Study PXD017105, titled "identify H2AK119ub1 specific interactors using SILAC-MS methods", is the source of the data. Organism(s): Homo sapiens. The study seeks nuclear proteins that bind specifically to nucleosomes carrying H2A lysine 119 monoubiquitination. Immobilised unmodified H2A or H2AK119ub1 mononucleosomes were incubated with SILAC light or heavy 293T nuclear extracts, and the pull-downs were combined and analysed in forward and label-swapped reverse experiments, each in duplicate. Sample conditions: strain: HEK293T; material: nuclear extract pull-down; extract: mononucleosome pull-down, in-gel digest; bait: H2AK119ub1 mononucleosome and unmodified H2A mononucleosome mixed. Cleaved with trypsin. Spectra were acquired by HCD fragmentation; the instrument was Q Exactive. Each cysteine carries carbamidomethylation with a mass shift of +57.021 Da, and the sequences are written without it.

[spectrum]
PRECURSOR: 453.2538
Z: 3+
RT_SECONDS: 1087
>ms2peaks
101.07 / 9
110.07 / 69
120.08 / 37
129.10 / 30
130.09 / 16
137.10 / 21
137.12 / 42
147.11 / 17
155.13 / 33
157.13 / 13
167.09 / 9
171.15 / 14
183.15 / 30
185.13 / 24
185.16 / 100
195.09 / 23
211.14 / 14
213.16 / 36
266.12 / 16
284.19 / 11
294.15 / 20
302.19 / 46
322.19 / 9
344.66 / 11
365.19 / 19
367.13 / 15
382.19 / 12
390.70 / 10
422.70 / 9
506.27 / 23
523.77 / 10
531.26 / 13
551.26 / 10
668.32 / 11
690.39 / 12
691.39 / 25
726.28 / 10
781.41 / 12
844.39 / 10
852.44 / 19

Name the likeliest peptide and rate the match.
IVVGHAIHNDFK[Label:13C(6)15N(2)]
Est. probability: 0.99

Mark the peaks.
imm. H at 110.07, imm. F at 120.08, y1-H2O at 137.12, y1 at 155.13, internal AI-CO at 157.13, internal GH-CO at 167.09, internal AI at 185.13, a2 at 185.16, internal GH at 195.09, b2 at 213.16, internal GHA at 266.12, internal VGH at 294.15, y2 at 302.19, internal HAI at 322.19, internal IHN at 365.19, internal HND at 367.13, y9++ at 523.77, y4 at 531.26, y5 at 668.32, y6 at 781.41, y7 at 852.44

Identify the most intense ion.
m/z: 185.16 | Ion: a2 | Description: the first 2 residues (IV), charge 1+, minus CO